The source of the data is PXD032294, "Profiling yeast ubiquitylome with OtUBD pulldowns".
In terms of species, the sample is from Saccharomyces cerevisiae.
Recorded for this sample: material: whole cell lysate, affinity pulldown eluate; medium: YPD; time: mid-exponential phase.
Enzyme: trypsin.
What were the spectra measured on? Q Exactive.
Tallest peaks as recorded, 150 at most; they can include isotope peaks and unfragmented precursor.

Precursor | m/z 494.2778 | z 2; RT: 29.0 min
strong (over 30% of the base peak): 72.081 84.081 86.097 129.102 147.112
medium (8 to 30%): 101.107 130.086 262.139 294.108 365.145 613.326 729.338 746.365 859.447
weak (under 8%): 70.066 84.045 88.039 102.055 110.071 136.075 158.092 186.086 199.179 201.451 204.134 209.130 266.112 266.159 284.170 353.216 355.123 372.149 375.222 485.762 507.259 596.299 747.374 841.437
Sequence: KLQQDIDK
Conf.: almost certain
Other contenders: n/a
PTMs: none; Calculated mass: 986.5397 Da; Protein: General negative regulator of transcription subunit 5 (NOT5, Q12514); Position in protein: 5-12; Stretches of unproven order: Q3-D5
Interpreted peaks: [(84.045, "imm. Q-NH3"), (84.081, "imm. K-NH3"), (86.097, "imm. L/I"), (88.039, "imm. D"), (101.107, "a1"), (129.102, "y1-H2O"), (130.086, "y1-NH3"), (147.112, "y1"), (262.139, "y2"), (353.216, "b3-NH3"), (372.149, "QQD internal"), (375.222, "y3"), (485.762, "parent-NH3++"), (596.299, "b5-NH3"), (613.326, "b5"), (729.338, "y6-NH3"), (746.365, "y6"), (747.374, "y6 13C"), (841.437, "b7"), (859.447, "y7")]